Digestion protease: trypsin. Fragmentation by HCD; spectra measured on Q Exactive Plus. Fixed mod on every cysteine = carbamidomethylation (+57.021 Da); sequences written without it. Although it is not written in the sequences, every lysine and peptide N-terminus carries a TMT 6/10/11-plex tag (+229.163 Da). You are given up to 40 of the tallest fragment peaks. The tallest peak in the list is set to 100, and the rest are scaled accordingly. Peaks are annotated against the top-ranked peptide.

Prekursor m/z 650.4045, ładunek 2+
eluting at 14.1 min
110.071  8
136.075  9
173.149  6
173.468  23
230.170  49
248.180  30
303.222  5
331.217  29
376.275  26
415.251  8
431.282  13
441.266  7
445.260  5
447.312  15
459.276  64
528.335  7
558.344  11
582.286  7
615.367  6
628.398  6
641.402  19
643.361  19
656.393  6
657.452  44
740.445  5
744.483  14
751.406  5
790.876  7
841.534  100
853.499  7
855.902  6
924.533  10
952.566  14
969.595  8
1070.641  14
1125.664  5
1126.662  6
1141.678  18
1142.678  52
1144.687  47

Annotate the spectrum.
376.275 y1, 447.312 y2, 657.452 y4, 744.483 y5, 841.534 y6, 969.595 y7, 331.217 b1, 459.276 b2, 643.361 b4, 853.499 b6, 924.533 b7, 952.566 y7-NH3, 441.266 b2-H2O, 303.222 a1, 431.282 a2, 528.335 a3, 615.367 a4, 641.402 parent-H2O++, 230.170 intact tag

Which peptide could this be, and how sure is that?
TQPSPLAK (confidence 99%)

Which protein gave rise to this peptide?
DNA-directed RNA polymerase III subunit RPC9 (CTHT_0004750, G0RXY7, Chaetomium thermophilum), residues 51 to 58.

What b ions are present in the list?
b1, b2, b4, b6 and b7.